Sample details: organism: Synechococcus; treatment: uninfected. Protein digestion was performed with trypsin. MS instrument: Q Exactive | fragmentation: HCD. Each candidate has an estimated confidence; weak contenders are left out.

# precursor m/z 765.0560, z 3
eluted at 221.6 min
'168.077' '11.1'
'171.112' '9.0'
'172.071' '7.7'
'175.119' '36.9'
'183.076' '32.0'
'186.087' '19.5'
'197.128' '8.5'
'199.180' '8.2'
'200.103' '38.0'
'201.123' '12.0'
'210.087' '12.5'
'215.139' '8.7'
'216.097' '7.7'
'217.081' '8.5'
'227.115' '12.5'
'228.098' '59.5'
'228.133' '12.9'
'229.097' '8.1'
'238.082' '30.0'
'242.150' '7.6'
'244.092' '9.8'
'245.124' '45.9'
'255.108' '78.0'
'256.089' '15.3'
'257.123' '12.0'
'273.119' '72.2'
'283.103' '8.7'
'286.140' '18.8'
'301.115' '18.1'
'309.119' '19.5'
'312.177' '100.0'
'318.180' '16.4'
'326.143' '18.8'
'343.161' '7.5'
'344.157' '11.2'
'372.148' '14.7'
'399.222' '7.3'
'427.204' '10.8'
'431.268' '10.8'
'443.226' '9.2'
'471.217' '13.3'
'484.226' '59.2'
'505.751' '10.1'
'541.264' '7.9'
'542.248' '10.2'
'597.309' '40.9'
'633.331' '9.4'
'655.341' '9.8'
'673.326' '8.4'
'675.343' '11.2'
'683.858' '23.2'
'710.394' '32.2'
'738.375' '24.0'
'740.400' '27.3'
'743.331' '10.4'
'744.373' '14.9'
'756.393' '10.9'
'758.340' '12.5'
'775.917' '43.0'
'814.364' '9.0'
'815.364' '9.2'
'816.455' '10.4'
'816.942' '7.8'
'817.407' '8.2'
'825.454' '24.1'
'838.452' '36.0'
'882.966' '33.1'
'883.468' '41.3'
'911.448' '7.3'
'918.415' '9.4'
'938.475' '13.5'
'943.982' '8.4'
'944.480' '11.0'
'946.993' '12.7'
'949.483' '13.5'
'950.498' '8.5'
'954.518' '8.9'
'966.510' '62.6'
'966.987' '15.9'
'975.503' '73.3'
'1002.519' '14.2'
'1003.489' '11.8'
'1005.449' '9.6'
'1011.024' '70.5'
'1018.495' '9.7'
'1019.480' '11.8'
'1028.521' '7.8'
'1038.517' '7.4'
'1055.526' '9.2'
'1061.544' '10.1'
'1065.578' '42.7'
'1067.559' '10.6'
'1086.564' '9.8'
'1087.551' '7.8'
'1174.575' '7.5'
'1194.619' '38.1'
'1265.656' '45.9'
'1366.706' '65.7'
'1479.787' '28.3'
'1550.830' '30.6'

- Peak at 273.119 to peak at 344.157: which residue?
  The gap amounts to 71.038; the matching residue is alanine (A) at residue mass 71.037.

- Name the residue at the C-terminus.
  R, that is, arginine.

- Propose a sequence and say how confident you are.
  1. [Carbamidomethyl]-NTAGQDVALTAEVQQLLGDHR 85%

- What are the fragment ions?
  internal-VA	171.112
b1	172.071
y1	175.119
internal-GQ	186.087
internal-LT-H2O	197.128
internal-LT	215.139
internal-QD-CO	216.097
internal-VQ	228.133
internal-QL	242.150
internal-QD	244.092
a2	245.124
b2-H2O	255.108
b2-NH3	256.089
internal-QQ	257.123
b2	273.119
internal-DVA	286.140
internal-GQD	301.115
y2	312.177
b3-H2O	326.143
internal-QDV	343.161
b3	344.157
internal-AGQD	372.148
internal-DVAL	399.222
y3	427.204
y4	484.226
y5	597.309
y11 2+	633.331
y12-NH3 2+	675.343
y12 2+	683.858
y6	710.394
y13 2+	740.400
b7	743.331
y14 2+	775.917
b8	814.364
b8 M+1	815.364
y15-NH3 2+	816.942
y15 2+	825.454
y7	838.452
y16 2+	882.966
y16 2+ M+1	883.468
y17-NH3 2+	938.475
y17 2+	946.993
y8-NH3	949.483
y8	966.510
y18-NH3 2+	966.987
y18 2+	975.503
y19-NH3 2+	1002.519
y19 2+	1011.024
y20 2+	1061.544
y9	1065.578
y10	1194.619
y11	1265.656
y12	1366.706
y13	1479.787
y14	1550.830

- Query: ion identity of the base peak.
  At m/z 312.177: y2, corresponding to the last 2 residues (HR), charge 1+.

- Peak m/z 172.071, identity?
  The ion at m/z 172.071 is b1, corresponding to the first residue (N), charge 1+.